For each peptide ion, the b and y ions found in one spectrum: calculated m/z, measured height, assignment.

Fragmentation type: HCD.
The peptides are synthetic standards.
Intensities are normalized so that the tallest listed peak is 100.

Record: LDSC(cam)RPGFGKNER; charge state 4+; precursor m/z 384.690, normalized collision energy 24
175.119  2 y1
229.118  4 b2
273.653  1 y4^2
302.164  4 y5^2
304.162  1 y2
375.698  2 y6^2
407.537  4 y10^3
418.204  9 y3
436.547  66 y11^3
452.735  5 y8^2
474.890  100 y12^3
530.786  5 y9^2
546.299  2 y4
603.321  6 y5
610.801  16 y10^2
654.317  4 y11^2

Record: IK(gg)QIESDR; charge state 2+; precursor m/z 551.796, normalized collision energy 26
175.119  10 y1
356.229  20 b2
377.178  14 y3
484.288  14 b3
495.254  49 y7^2
506.221  25 y4
597.372  6 b4
619.305  28 y5
726.414  6 b5
747.363  100 y6
928.473  4 b7
989.501  12 y7

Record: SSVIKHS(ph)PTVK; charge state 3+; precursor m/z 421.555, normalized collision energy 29
147.113  64 y1
175.071  75 b2
222.644  11 y4^2
246.181  30 y2
274.140  6 b3
374.673  26 y6^2
438.721  51 y7^2
444.282  87 y4
495.263  96 y8^2
544.797  100 y9^2
588.313  48 y10^2
611.280  17 y5
748.339  51 y6
876.434  32 y7
989.518  6 y8

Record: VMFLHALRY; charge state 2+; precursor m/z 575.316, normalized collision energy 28
182.081  16 y1
231.116  50 b2
330.185  35 y5^2
338.182  7 y2
378.185  44 b3
386.727  20 y6^2
451.266  12 y3
460.261  80 y7^2
484.779  20 b8^2
491.269  4 b4
522.303  47 y4
525.781  55 y8^2
628.328  12 b5
659.362  100 y5
699.365  6 b6
772.446  47 y6
812.449  4 b7
919.515  88 y7
1050.555  12 y8

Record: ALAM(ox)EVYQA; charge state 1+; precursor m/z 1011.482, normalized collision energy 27
185.128  2 b2
218.114  6 y2
256.166  12 b3
381.177  10 y3
403.201  25 b4
480.245  3 y4
532.244  71 b5
609.288  4 y5
631.312  100 b6
756.323  4 y6
794.375  40 b7
827.360  4 y7
922.434  19 b8

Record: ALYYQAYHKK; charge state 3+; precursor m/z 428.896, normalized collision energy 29
147.113  40 y1
185.128  53 b2
275.208  26 y2
387.716  8 y6^2
412.267  35 y3
469.248  77 y7^2
511.255  77 b4
550.780  100 y8^2
575.330  31 y4
607.322  16 y9^2
646.367  92 y5
774.426  89 y6
937.489  53 y7

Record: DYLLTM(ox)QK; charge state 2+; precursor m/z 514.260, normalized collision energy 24
147.113  2 y1
275.171  3 y2
279.098  93 b2
375.215  17 y6^2
392.182  47 b3
422.207  10 y3
456.747  3 y7^2
505.266  9 b4
523.254  71 y4
606.313  2 b5
636.339  100 y5
749.423  83 y6

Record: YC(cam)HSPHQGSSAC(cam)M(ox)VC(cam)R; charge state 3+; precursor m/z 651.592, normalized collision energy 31
175.119  40 y1
324.101  62 b2
335.150  25 y2
371.146  17 y5^2
391.656  58 b6^2
434.218  17 y3
455.685  79 b7^2
461.160  54 b3
484.196  35 b8^2
527.712  23 b9^2
548.192  38 b4
571.228  15 b10^2
581.253  17 y4
586.236  25 y10^2
654.766  65 y11^2
703.292  71 y12^2
741.284  50 y5
746.808  38 y13^2
782.304  50 b6
809.813  17 b14^2
812.321  35 y6
815.338  100 y14^2
895.353  17 y15^2
899.353  33 y7
986.385  27 y8
1043.407  79 y9
1171.465  23 y10
1405.577  21 y12

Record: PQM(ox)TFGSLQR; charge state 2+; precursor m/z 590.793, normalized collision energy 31
175.119  19 y1
226.119  100 b2
303.178  10 y2
373.154  27 b3
416.262  9 y3
474.202  6 b4
503.294  11 y4
542.266  13 y9^2
560.315  72 y5
621.270  3 b5
707.383  53 y6
808.431  89 y7
955.467  90 y8
1083.525  17 y9

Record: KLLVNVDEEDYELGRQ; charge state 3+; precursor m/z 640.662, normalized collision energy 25
147.076  63 y1
237.145  5 y4^2
242.186  6 b2
301.666  5 y5^2
303.178  6 y2
355.270  11 b3
360.199  99 y3
383.198  14 y6^2
440.712  3 y7^2
454.339  24 b4
456.263  6 b8^2
473.283  100 y4
505.233  3 y8^2
520.785  6 b9^2
568.382  7 b5
578.298  19 b10^2
602.326  77 y5
627.268  3 y10^2
659.830  11 b11^2
667.450  16 b6
724.351  21 b12^2
765.389  27 y6
780.893  4 b13^2
880.416  21 y7
887.455  34 b15^2
911.520  18 b8
1009.458  10 y8
1040.562  10 b9
1155.589  39 b10
1318.652  7 b11
1447.695  6 b12

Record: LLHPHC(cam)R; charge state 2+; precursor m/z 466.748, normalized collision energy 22
175.119  2 y1
227.175  5 b2
285.134  2 y4^2
335.150  2 y2
353.664  92 y5^2
364.234  63 b3
410.206  6 y6^2
472.209  5 y3
569.261  100 y4
706.320  15 y5

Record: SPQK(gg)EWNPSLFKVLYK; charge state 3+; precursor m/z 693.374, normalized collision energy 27
147.113  30 y1
185.092  22 b2
310.176  20 y2
313.151  4 b3
423.260  10 y3
435.709  5 b6^2
455.792  6 y7^2
492.730  16 b7^2
499.308  3 y8^2
522.329  16 y4
541.257  12 b8^2
547.834  100 y9^2
555.289  11 b4
584.773  8 b9^2
604.856  13 y10^2
641.315  6 b10^2
650.424  12 y5
684.331  34 b5
697.895  9 y11^2
714.849  5 b11^2
762.417  21 y12^2
797.492  51 y6
828.431  13 b13^2
870.410  29 b6
883.485  32 y13^2
884.973  9 b14^2
910.576  35 y7
947.515  14 y14^2
966.504  13 b15^2
984.453  36 b7
997.608  22 y8
1094.661  60 y9
1208.704  5 y10
1281.622  5 b10

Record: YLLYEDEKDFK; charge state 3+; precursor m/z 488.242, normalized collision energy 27
147.113  8 y1
277.155  66 b2
294.181  73 y2
333.676  6 y5^2
390.239  5 b3
391.190  1 y6^2
409.208  4 y3
455.711  6 y7^2
537.243  43 y8^2
585.272  4 b9^2
593.785  100 y9^2
650.327  25 y10^2
666.346  4 y5
781.373  9 y6
910.415  21 y7
1073.479  12 y8

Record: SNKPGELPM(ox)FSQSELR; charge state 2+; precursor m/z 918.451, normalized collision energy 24
175.119  5 y1
202.082  7 b2
288.203  10 y2
330.177  19 b3
412.219  2 b8^2
417.246  2 y3
427.230  5 b4
484.251  2 b5
504.278  4 y4
559.271  2 b10^2
612.308  2 y10^2
613.294  15 b6
632.336  2 y5
719.368  6 y6
726.378  44 b7
753.867  80 y13^2
817.914  41 y14^2
866.437  6 y7
874.935  2 y15^2
970.466  3 b9
1110.525  72 y9
1204.567  2 b11
1223.609  20 y10
1332.625  2 b12
1352.651  2 y11
1409.673  9 y12
1506.726  100 y13
1548.700  6 b14
1661.784  3 b15